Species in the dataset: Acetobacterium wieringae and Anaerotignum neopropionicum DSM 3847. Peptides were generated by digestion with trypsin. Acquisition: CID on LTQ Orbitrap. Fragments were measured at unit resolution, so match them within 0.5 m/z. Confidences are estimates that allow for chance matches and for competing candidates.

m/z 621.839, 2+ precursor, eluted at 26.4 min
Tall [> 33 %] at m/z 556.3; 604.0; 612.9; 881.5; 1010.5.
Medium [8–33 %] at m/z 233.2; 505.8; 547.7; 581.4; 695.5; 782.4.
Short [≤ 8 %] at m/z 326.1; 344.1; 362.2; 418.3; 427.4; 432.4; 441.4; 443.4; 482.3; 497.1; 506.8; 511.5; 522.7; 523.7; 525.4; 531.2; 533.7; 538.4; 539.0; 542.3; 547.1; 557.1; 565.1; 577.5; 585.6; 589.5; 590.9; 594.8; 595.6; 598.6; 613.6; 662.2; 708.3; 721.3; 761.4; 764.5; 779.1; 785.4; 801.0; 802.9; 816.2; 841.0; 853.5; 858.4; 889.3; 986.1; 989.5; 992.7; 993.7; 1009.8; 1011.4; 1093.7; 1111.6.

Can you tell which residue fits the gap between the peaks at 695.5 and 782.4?
With a residue mass of 87.0, serine (S) matches the gap of 86.9.

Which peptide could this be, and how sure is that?
RPEVVNSVETL
Confidence: secure

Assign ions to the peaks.
mz,ion
233.2,y2
362.2,y3
761.4,y7
482.3,b4
581.4,b5
695.5,b6
782.4,b7
881.5,b8
441.4,b8^2
1010.5,b9
505.8,b9^2
1111.6,b10
556.3,b10^2
443.4,y4-H2O
764.5,b7-H2O
1093.7,b10-H2O
612.9,precursor-H2O^2
1011.4,b9 iso1

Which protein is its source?
Aldehyde-alcohol dehydrogenase (adhE, A0A136WFY6, Anaerotignum neopropionicum), residues 15 to 25.

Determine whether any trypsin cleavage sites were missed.
None present.